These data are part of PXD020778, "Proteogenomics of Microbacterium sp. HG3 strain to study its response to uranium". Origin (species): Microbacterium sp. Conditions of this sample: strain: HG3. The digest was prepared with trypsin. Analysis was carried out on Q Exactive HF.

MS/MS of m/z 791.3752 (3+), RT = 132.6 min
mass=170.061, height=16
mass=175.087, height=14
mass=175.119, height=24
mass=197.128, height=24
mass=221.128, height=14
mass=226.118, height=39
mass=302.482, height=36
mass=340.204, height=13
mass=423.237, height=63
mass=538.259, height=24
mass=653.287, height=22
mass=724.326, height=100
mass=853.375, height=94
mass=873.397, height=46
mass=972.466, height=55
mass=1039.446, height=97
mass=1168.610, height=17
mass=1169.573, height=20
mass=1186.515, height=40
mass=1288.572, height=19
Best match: FPQIEEEVLTFWEADDTFR, confident
Chemical formula: C110H154N24O35 | Calculated monoisotopic mass: 2371.1008 Da | Error: +1.2 ppm | Bonds covered: 10 of 18 | Neutral mass: 2371.104 Da
Interpreted peaks: 175.119 -> y1 | 226.118 -> internal PQ | 423.237 -> y3 | 538.259 -> y4 | 653.287 -> y5 | 724.326 -> y6 | 853.375 -> y7 | 873.397 -> b7 | 972.466 -> b8 | 1039.446 -> y8 | 1169.573 -> b10-NH3 | 1186.515 -> y9